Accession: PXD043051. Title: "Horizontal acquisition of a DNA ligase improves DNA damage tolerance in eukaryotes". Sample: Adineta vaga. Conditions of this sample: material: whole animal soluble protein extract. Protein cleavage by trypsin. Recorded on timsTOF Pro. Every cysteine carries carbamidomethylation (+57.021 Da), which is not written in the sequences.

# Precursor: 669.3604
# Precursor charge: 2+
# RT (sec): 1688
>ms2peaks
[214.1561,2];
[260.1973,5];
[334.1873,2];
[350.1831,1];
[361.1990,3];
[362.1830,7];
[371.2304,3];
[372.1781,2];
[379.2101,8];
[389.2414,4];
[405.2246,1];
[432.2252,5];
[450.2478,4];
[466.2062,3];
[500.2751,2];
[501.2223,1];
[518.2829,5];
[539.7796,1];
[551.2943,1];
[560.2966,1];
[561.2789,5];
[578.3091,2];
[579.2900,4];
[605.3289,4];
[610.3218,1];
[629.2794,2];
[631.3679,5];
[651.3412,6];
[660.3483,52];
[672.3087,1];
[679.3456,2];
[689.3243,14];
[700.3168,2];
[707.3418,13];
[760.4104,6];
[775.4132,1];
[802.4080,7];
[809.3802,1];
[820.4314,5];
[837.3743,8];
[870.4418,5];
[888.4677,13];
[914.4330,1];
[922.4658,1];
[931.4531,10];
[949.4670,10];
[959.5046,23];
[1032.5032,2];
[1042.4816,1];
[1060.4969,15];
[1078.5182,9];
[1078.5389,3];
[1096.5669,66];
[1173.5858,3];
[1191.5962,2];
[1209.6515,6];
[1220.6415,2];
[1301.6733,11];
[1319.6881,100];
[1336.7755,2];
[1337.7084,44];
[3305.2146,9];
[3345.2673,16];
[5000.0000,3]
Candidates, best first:
1) QIHAQEIEELK, very high
Modified residues: none
Elemental formula: C58H96N16O20
Theoretical neutral mass: 1336.6987 Da
Cleavages seen: 10 of 10
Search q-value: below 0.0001
Precursor neutral mass: 1336.706 Da
Residues whose order the peaks leave open: none
Peaks accounted for:
260.1973,y2
389.2414,y3
518.2829,y4
631.3679,y5
760.4104,y6
888.4677,y7
959.5046,y8
1096.5669,y9
1209.6515,y10
605.3289,y10++
379.2101,b3
450.2478,b4
578.3091,b5
707.3418,b6
820.4314,b7
949.4670,b8
1078.5182,b9
1191.5962,b10
371.2304,y3-H2O
500.2751,y4-H2O
539.7796,y9-H2O++
361.1990,b3-H2O
362.1830,b3-NH3
560.2966,b5-H2O
561.2789,b5-NH3
1060.4969,b9-H2O
1173.5858,b10-H2O
214.1561,a2
660.3483,precursor-H2O++
1337.7084,precursor
372.1781,EIE internal
466.2062,HAQE internal
501.2223,EIEE internal